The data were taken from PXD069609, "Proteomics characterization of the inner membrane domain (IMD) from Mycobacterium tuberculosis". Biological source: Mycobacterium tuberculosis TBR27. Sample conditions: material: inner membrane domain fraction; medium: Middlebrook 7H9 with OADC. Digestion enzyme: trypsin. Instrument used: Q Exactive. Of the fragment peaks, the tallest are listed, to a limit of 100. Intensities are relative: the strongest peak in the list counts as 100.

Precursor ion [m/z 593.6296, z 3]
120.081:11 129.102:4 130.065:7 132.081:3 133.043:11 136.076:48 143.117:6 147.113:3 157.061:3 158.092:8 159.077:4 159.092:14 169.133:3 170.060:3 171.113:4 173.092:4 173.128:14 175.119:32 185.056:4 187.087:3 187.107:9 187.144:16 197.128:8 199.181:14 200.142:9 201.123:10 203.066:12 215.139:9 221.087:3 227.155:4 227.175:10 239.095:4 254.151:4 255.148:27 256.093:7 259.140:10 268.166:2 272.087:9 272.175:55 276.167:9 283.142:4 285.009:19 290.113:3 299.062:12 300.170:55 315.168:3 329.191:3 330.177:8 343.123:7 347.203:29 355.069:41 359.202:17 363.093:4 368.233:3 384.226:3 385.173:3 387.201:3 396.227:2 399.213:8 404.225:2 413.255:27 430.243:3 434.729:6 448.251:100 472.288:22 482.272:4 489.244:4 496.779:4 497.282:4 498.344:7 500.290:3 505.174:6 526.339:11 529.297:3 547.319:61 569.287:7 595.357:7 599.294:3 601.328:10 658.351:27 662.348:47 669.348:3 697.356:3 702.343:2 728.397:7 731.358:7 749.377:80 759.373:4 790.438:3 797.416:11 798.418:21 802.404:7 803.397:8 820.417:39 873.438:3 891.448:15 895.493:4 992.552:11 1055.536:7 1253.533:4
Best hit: WLLISDC[Carbamidomethyl]AASDVTATR, 99%
Chemical formula: C76H123N21O26S
Theoretical neutral mass: 1777.8669 Da
Explained intensity: 58%
Cleavages seen: 13 of 15
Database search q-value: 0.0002
Protein: Phthioceranic/hydroxyphthioceranic acid synthase (pks2, P9WQE9)
Protein positions: 1228-1243
Neutral mass: 1777.867 Da
Order taken from the database: W1-L2, S5-D6
Fragment assignments:
imm C(cam)	133.04
y1-17	158.09
int. AS	159.08
imm W	159.09
int. TA	173.09
int. IS-28	173.13
y1	175.12
int. SD-18	185.06
int. LL-28	199.18
int. IS	201.12
int. SD	203.07
int. LL	227.18
y2-17	259.14
a2	272.18
y2	276.17
b2	300.17
y3-18	329.19
y3-17	330.18
y3	347.20
int. SDC[Carbamidomethyl]	363.09
b3	413.26
y4-18	430.24
y4	448.25
a4	498.34
b4	526.34
y5	547.32
b5-18	595.36
y6	662.35
b6	728.40
y7	749.38
y8-18	802.40
y8	820.42
y9-18	873.44
y9	891.45
y12	1253.53